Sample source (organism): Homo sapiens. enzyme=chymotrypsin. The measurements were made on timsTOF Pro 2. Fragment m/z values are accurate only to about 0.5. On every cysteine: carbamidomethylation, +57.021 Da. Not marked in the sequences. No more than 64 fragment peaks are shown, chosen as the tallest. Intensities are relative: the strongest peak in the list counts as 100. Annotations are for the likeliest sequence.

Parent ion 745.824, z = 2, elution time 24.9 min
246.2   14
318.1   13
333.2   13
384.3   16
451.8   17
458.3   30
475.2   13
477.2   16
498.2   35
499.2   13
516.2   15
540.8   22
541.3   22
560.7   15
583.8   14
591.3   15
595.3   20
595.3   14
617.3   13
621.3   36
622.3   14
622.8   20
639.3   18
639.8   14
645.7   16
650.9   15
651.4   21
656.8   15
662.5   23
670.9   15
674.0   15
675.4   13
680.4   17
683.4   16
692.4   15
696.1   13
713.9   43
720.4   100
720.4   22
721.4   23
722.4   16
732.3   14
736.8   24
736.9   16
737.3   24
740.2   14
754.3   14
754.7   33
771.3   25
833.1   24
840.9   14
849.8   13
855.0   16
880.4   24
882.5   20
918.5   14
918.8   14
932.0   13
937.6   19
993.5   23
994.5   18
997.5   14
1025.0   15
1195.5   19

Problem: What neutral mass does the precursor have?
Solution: Multiplying (m/z − 1.00728) by 2 gives a neutral mass of 1489.633 Da.

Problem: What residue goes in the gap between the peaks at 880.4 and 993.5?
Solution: The residue matching the gap of 113.1 is leucine or isoleucine (L/I), residue mass 113.1.

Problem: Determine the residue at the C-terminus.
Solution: Residue: tyrosine (Y).

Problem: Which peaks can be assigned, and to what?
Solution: 458.3 (b(4)); 498.2 (y(4)); 499.2 (y(4) 13C); 621.3 (b(5)); 622.3 (b(5) 13C); 692.4 (a(6)); 720.4 (b(6)); 736.8 (parent-18^2); 754.3 (y(6)-17); 771.3 (y(6)); 880.4 (b(7)); 993.5 (b(8)); 994.5 (b(8) 13C); 1195.5 (b(10))

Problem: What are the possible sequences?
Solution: KDVDYVCISDNY
Probability correct: 0.99
Other candidates: nothing close

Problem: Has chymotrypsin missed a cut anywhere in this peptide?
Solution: missed=1; after Y5.